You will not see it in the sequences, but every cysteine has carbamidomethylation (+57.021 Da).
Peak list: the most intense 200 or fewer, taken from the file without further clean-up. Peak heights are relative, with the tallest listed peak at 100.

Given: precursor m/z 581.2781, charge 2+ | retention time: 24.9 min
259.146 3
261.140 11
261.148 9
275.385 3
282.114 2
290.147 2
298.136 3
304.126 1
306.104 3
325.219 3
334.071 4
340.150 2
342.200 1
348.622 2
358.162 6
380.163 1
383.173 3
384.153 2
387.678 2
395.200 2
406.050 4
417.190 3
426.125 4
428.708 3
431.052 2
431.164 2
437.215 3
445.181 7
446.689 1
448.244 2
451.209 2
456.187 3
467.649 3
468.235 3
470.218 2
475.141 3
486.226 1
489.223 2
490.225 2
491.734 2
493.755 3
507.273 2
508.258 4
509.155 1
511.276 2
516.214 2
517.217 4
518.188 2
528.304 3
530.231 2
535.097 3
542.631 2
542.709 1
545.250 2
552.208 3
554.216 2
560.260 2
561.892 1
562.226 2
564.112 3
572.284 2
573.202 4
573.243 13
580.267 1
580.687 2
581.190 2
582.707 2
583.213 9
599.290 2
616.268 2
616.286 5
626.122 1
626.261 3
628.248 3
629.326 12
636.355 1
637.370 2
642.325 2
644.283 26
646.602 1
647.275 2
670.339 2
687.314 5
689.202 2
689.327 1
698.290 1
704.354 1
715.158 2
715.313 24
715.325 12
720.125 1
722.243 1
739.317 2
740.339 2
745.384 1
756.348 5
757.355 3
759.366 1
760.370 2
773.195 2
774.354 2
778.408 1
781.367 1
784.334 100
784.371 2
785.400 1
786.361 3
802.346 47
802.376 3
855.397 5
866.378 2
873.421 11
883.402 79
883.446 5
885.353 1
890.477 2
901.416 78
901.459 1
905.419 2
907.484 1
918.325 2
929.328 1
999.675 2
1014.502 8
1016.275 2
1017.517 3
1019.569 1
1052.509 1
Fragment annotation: 261.148 y2 +IE | 445.181 b4 | 516.214 b5 +A | 573.243 b6 +G | 644.283 b7 +A | 715.313 b8 +A | 358.162 b8(2+) | 802.346 b9 +S | 901.416 b10 +V | 451.209 b10(2+) | 1014.502 b11 +I | 342.200 y3-18 | 626.261 b7-18 | 784.334 b9-18 | 883.402 b10-18 | 417.190 a4 | 545.250 a6 | 616.286 a7 | 774.354 a9 | 873.421 a10 | 572.284 p-18(2+)
Candidates, best first:
1. HSGYAGAASVIE, 99%
PTMs: none
Chemical formula: C50H76N14O18
Cleavages seen: 8 of 11
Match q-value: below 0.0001
Taxon: Caulobacter vibrioides
Observed mass: 1160.542 Da
Cleavage: one end was not made by the enzyme

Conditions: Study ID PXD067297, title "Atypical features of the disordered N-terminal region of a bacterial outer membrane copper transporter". The sample comes from Caulobacter vibrioides NA1000. Sample details: strain: NA1000; medium: PYE. The proteins were cleaved with trypsin. Spectra were acquired on timsTOF Pro.